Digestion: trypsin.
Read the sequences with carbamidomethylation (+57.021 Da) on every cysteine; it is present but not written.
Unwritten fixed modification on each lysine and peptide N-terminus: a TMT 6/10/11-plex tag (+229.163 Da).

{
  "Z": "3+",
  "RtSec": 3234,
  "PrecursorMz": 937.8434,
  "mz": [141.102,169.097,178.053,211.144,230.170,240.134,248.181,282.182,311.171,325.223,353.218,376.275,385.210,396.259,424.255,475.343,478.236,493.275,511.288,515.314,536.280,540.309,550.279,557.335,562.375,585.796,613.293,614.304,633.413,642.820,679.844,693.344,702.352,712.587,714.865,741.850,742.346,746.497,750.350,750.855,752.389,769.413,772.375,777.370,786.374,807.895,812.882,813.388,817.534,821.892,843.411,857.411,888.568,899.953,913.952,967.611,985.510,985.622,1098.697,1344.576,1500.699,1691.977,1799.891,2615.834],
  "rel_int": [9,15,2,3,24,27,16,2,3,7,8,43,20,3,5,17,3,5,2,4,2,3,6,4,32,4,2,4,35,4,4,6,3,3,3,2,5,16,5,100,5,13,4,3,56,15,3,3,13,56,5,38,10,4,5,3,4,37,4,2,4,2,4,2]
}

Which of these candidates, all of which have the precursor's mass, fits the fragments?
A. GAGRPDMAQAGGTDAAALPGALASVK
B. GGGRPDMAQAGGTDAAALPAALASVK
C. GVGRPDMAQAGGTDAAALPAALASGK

Answer: B

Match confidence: 99%
Peak labels: int PA-CO 141.10, int PA 169.10, int LP 211.14, tag ion 230.17, int PAA 240.13, int ALP 282.18, int AALP 353.22, y1 376.28, b6^2 385.21, int PAALA 424.26, y2 475.34, int PAALAS 511.29, b4-NH3 540.31, b9^2 550.28, b4 557.34, y3 562.38, b10^2 585.80, b11^2 614.30, y4 633.41, b12^2 642.82, b13^2 693.34, b14-H2O^2 741.85, b14-NH3^2 742.35, y5 746.50, b14^2 750.86, b6-NH3 752.39, b6 769.41, b15-H2O^2 777.37, b15^2 786.37, b16-H2O^2 812.88, b16-H2O^2 13C 813.39, y6 817.53, b16^2 821.89, b17^2 857.41, y7 888.57, b18^2 913.95, y8-H2O 967.61, y8 985.62, y9 1098.70, b14 1500.70